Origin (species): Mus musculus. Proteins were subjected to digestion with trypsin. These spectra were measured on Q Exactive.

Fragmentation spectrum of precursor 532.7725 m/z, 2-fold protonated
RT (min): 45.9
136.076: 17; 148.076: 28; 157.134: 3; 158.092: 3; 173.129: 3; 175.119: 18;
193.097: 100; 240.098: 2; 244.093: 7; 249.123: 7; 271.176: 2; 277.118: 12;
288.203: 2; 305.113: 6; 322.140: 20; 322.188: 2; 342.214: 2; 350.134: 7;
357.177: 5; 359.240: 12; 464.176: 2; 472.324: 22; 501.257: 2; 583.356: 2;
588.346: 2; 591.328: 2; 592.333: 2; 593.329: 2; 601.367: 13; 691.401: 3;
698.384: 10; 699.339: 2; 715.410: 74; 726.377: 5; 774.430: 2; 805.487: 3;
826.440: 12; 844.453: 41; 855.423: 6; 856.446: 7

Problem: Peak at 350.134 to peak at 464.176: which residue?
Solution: That is a gap of 114.042, so it matches asparagine (N) (residue mass 114.043).

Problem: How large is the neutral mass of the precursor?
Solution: Evaluating 2 × (m/z − 1.00728) gives 1063.530 Da.

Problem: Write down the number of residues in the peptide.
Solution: 8 residues.

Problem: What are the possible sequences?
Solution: [Carbamidomethyl]-YENELALR (0.85)

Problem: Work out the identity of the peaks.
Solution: 136.076 -> Imm-Y | 158.092 -> y1-17 | 175.119 -> y1 | 193.097 -> a1 | 244.093 -> int(EN) | 271.176 -> y2-17 | 288.203 -> y2 | 322.140 -> a2 | 342.214 -> y3-17 | 350.134 -> b2 | 357.177 -> int(NEL) | 359.240 -> y3 | 464.176 -> b3 | 472.324 -> y4 | 583.356 -> y5-18 | 601.367 -> y5 | 698.384 -> y6-17 | 715.410 -> y6 | 826.440 -> y7-18 | 844.453 -> y7

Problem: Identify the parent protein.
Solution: Keratin, type I cytoskeletal 12 (Krt12, Q64291), residues 211 to 218.